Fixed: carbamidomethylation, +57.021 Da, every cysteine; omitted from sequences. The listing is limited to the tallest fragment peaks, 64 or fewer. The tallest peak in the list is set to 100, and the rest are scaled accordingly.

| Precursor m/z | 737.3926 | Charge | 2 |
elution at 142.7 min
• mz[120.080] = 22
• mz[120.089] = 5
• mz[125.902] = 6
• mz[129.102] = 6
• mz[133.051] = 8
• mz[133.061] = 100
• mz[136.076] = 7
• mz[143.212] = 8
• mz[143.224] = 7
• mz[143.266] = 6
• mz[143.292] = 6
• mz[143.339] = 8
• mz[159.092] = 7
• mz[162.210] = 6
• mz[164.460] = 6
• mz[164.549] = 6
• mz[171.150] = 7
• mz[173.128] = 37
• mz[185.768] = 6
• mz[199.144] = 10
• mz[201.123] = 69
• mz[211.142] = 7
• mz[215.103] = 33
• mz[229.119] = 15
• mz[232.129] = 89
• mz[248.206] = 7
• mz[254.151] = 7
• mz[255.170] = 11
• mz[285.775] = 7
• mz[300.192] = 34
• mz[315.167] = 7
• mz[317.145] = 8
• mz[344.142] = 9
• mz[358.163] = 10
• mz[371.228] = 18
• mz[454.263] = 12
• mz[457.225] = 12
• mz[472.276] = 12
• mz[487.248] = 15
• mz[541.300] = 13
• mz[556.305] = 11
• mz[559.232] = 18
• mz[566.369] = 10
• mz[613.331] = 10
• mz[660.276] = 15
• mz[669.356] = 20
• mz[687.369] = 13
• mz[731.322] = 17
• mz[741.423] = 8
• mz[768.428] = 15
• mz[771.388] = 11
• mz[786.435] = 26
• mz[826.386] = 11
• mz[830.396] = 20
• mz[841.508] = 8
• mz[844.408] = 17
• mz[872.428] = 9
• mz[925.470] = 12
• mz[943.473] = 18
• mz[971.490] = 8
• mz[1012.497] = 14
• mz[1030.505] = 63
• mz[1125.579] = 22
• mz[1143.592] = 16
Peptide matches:
1) SLVATSQVEDLVVN (almost certain, 99%)
Modifications: none
Molecular formula: C63H108N16O24
Explained intensity: 63%
Cleavages seen: 10 of 13
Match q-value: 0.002
Neutral mass: 1472.771 Da
Annotated peaks: y(1)+ = 133.061, y(2)+ = 232.129, b(2)+ = 201.123, b(10)+ = 1030.505, a(2)+ = 173.128, b(3)+ = 300.192, y(2)-NH3+ = 215.103, b(8)+ = 786.435, b(11)-H2O+ = 1125.579, b(7)-H2O+ = 669.356, b(4)+ = 371.228, b(11)+ = 1143.592, b(8)-H2O+ = 768.428, int VE = 229.119, b(10)-H2O+ = 1012.497, b(7)+ = 687.369, b(6)-H2O+ = 541.300, b(5)+ = 472.276, b(5)-H2O+ = 454.263, int VV = 199.144, int EDL = 358.163, int VED = 344.142, int TSQ = 317.145, int SQV = 315.167, int VV-CO = 171.150

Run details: Proteolytic enzyme: trypsin. Fragment spectra were generated by HCD and measured on Orbitrap Fusion.